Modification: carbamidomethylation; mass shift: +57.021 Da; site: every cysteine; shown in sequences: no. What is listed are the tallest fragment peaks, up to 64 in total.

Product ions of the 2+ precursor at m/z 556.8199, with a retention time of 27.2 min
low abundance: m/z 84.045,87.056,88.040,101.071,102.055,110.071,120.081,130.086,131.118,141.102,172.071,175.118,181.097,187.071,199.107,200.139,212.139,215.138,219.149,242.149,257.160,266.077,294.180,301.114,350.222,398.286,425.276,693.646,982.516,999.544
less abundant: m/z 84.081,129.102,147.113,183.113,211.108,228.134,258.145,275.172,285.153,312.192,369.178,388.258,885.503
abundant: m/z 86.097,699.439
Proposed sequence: INGEPTLLQK
Probability: 0.99
Precursor error: +1.4 ppm; Matched intensity: 88%; Source protein: DNA-directed RNA polymerase subunit beta (rpoB, B8GZW7); Location: 645-654; Order taken from the database: P5-L7
Explained peaks:
* 147.113 = y1
* 275.172 = y2
* 388.258 = y3
* 699.439 = y6
* 350.222 = y6²⁺
* 885.503 = y8
* 999.544 = y9
* 228.134 = b2
* 285.153 = b3
* 129.102 = y1-H2O
* 130.086 = y1-NH3
* 258.145 = y2-NH3
* 982.516 = y9-NH3
* 211.108 = b2-NH3
* 200.139 = a2
* 257.160 = a3
* 172.071 = internal-NG
* 181.097 = internal-PT-H2O
* 187.071 = internal-GE
* 199.107 = internal-PT
* 215.138 = internal-TL
* 242.149 = internal-LQ
* 294.180 = internal-PTL-H2O
* 301.114 = internal-NGE
* 312.192 = internal-PTL
* 425.276 = internal-PTLL
* 84.045 = imm. E-H2O
* 84.081 = imm. K-NH3
* 86.097 = imm. L/I
* 87.056 = imm. N
* 101.071 = imm. Q
* 102.055 = imm. E

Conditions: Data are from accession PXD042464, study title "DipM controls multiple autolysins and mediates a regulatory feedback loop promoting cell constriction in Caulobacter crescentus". The sample originates from Caulobacter vibrioides. The sample: strain: NA1000 derivative; material: cells; extract: anti-FLAG co-immunoprecipitation after formaldehyde crosslinking. Digestion enzyme: trypsin. The measurements used Q Exactive Plus as the mass spectrometer and HCD for fragmentation.